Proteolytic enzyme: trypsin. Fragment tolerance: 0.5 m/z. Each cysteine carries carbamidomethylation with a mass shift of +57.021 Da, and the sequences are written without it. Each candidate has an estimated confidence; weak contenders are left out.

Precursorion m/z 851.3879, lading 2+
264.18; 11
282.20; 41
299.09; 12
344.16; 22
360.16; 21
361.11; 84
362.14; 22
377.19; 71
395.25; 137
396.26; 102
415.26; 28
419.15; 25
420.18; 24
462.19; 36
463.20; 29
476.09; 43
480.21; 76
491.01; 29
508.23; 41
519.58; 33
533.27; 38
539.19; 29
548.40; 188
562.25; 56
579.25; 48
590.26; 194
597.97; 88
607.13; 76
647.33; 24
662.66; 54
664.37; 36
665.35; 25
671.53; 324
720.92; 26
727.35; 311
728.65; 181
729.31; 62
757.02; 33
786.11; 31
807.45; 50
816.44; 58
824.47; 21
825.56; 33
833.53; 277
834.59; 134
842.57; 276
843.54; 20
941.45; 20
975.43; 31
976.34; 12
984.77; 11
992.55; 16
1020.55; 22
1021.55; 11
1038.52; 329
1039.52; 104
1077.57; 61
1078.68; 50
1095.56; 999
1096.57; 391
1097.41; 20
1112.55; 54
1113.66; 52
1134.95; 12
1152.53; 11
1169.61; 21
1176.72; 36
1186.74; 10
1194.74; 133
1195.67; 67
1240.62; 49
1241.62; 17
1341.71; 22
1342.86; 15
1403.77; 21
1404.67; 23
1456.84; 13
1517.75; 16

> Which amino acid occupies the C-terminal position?
Arginine, written R.

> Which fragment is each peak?
y2 at 299.09; y4 at 533.27; y6 at 727.35; y9 at 1038.52; y10 at 1095.56; y10++ at 548.40; y11 at 1194.74; y11++ at 597.97; y12 at 1341.71; y12++ at 671.53; y13++ at 728.65; b3 at 361.11; b4 at 508.23; b5 at 607.13; b6 at 664.37; b9 at 975.43; b10 at 1112.55; b11 at 1169.61; b12 at 1240.62; b14 at 1517.75; y2-NH3 at 282.20; y7-H2O at 824.47; y9-H2O at 1020.55; y10-H2O at 1077.57; y11-H2O at 1176.72; b3-NH3 at 344.16; b6-NH3 at 647.33; b11-NH3 at 1152.53; a4 at 480.21; a5 at 579.25; y5 or b5-NH3 at 590.26; parent-H2O++ at 842.57; b3 isotope at 362.14; b9 isotope at 976.34; y9 isotope at 1039.52; y10-H2O isotope at 1078.68; y10 isotope at 1096.57; y11 isotope at 1195.67; b12 isotope at 1241.62; y12 isotope at 1342.86

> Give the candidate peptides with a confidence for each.
MNDFVGPVDHGAYNR(+10.01)
Reliability: 0.99